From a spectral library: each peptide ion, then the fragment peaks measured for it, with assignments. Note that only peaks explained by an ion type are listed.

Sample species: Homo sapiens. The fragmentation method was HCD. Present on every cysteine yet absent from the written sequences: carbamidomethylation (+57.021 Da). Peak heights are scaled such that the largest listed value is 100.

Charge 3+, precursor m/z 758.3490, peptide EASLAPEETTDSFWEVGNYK
120.081 = 57 <immonium F>
147.113 = 14 <y1>
159.092 = 75 <immonium W>
173.093 = 13 <a2>
199.108 = 15 <int. PE-CO>
201.088 = 19 <b2>
201.124 = 13 <int. SL>
227.103 = 30 <int. PE>
270.109 = 24 <b3-H2O>
288.119 = 15 <b3>
310.177 = 30 <y2>
316.131 = 16 <int. WE>
356.146 = 47 <int. PEE>
383.194 = 62 <b4-H2O>
401.206 = 12 <b4>
424.221 = 23 <y3>
439.708 = 16 <y7-NH3++>
454.231 = 36 <b5-H2O>
457.194 = 20 <int. PEET>
464.218 = 13 <y4-NH3>
472.242 = 29 <b5>
481.242 = 95 <y4>
580.310 = 82 <y5>
673.269 = 37 <int. PEETTD>
691.347 = 18 <y6-H2O>
709.354 = 82 <y6>
895.432 = 100 <y7>
1042.502 = 25 <y8>
1129.531 = 24 <y9>
1244.564 = 23 <y10>
Match probability: 99%

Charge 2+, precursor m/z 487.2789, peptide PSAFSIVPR
112.088 = 4 <immonium R-NH3>
120.082 = 16 <immonium F>
157.098 = 47 <a2>
167.082 = 33 <b2-H2O>
175.120 = 25 <y1>
185.093 = 44 <b2>
238.119 = 28 <b3-H2O>
255.146 = 9 <y2-NH3>
256.130 = 26 <b3>
272.172 = 13 <y2>
306.146 = 2 <int. SAF>
371.241 = 16 <y3>
375.204 = 12 <a4>
403.199 = 6 <b4>
472.221 = 3 <b5-H2O>
484.326 = 20 <y4>
571.359 = 81 <y5>
718.428 = 71 <y6>
789.466 = 81 <y7>
858.487 = 3 <y8-H2O>
876.498 = 100 <y8>
Match probability: 99%

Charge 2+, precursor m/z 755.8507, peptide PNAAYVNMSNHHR
175.119 = 26 <y1>
212.102 = 57 <b2>
283.140 = 63 <b3>
312.179 = 11 <y2>
326.182 = 11 <a4>
354.177 = 47 <b4>
449.233 = 15 <y3>
489.246 = 25 <a5>
517.240 = 15 <b5>
650.305 = 57 <y5>
707.331 = 36 <y12++>
781.345 = 21 <y6>
895.393 = 100 <y7>
994.465 = 70 <y8>
1157.518 = 70 <y9>
1228.550 = 28 <y10>
1299.591 = 27 <y11>
Match probability: 99%

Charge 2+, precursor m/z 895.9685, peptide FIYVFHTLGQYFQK
101.072 = 17 <immonium Q>
110.072 = 22 <immonium H>
120.081 = 71 <immonium F>
129.103 = 33 <y1-H2O>
130.087 = 15 <y1-NH3>
136.076 = 64 <immonium Y>
147.113 = 29 <y1>
233.165 = 85 <a2>
257.161 = 19 <y2-H2O>
258.145 = 33 <y2-NH3>
261.160 = 100 <b2>
275.172 = 22 <y2>
285.135 = 12 <int. FH>
422.240 = 28 <y3>
424.224 = 85 <b3>
495.297 = 15 <a4>
523.293 = 22 <b4>
561.292 = 17 <y9++>
585.306 = 17 <y4>
684.357 = 11 <y11++>
765.892 = 22 <y12++>
766.394 = 25 <y12++ M+1>
770.385 = 38 <y6>
807.419 = 14 <b6>
883.469 = 27 <y7>
908.470 = 13 <b7>
984.517 = 52 <y8>
1121.577 = 56 <y9>
1206.635 = 18 <b10>
1268.646 = 52 <y10>
1367.714 = 14 <y11>
1369.706 = 18 <b11>
1530.778 = 14 <y12>
1531.781 = 16 <y12 M+1>
Match probability: 99%